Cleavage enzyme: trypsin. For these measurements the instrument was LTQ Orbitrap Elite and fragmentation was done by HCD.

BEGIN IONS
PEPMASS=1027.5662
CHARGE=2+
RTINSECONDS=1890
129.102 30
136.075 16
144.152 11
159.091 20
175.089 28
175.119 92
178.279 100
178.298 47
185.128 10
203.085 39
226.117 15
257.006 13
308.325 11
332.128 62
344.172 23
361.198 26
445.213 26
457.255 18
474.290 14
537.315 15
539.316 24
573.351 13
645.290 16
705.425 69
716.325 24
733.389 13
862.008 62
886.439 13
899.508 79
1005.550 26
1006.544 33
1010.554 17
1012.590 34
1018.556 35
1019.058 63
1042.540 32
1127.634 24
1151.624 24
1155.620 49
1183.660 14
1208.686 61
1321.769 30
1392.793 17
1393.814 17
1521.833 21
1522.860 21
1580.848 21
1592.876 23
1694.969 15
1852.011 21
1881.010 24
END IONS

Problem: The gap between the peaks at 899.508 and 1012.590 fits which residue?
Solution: Observed 113.082, residue mass 113.084, matched to leucine or isoleucine (L/I).

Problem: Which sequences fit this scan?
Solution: AMEIAEALGRIPQTVLWR
Estimated confidence: 0.99

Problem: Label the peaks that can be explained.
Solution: 159.091 -> Imm-W; 175.089 -> a2; 175.119 -> y1; 185.128 -> IA internal; 203.085 -> b2; 226.117 -> PQ internal; 332.128 -> b3; 344.172 -> y2-NH3; 361.198 -> y2; 445.213 -> b4; 457.255 -> y3-NH3; 474.290 -> y3; 539.316 -> PQTVL internal; 573.351 -> y4; 645.290 -> b6; 705.425 -> y12²⁺; 716.325 -> b7; 862.008 -> y15²⁺; 886.439 -> b9; 899.508 -> y7; 1012.590 -> y8; 1018.556 -> precursor-H2O²⁺; 1019.058 -> precursor-NH3²⁺; 1042.540 -> b10; 1155.620 -> b11; 1208.686 -> y10-NH3; 1321.769 -> y11-NH3; 1392.793 -> y12-NH3; 1521.833 -> y13-NH3; 1580.848 -> b15; 1592.876 -> y14-NH3